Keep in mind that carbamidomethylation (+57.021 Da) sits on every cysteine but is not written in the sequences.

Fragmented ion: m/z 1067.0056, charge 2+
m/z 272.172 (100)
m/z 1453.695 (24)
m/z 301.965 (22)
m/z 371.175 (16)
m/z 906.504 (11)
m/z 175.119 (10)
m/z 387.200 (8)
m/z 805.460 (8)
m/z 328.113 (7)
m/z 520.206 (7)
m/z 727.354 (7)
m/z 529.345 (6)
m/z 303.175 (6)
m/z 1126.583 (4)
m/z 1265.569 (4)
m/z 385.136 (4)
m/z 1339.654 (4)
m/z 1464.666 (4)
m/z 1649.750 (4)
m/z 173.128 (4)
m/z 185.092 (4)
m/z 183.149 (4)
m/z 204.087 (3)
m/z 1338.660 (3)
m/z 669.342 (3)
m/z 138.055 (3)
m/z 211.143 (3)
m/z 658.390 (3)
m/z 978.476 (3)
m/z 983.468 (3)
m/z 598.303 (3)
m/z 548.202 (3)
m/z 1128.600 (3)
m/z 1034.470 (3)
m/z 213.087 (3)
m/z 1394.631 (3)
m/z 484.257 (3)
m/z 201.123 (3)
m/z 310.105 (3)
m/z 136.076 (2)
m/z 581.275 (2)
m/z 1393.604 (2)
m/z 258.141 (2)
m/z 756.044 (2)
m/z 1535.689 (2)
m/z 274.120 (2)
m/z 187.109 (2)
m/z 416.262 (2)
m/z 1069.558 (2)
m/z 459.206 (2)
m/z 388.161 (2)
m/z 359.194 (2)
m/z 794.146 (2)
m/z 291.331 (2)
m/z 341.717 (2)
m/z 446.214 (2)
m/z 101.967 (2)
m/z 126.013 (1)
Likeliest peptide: PICLNAAQDGDYSELVDPR, probability 99%
Elemental formula: C90H141N25O33S
Calculated mass: 2131.9844 Da
Precursor mass error: +5.7 ppm
Share of listed intensity explained: 52%
Order not fixed by the main ion series: P1-I2, G10-D11, Y12-V16
Labelled peaks: immonium Y at 136.08, y1 at 175.12, a2 at 183.15, internal DP-CO at 185.09, b2 at 211.14, internal DP at 213.09, y2 at 272.17, b3 at 371.18, y3 at 387.20, internal CLNA at 459.21, b4 at 484.26, b5-NH3 at 581.28, b5 at 598.30, b6 at 669.34, y8 at 978.48, b9 at 983.47, y11 at 1265.57, y12 at 1393.60, y13 at 1464.67, y14 at 1535.69, y15 at 1649.75

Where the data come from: This sample is of Arabidopsis thaliana origin. Recorded for this sample: strain: Columbia-0; genotype: wild type. Digestion was done with trypsin. Note that the data were acquired on Q Exactive HF with HCD fragmentation.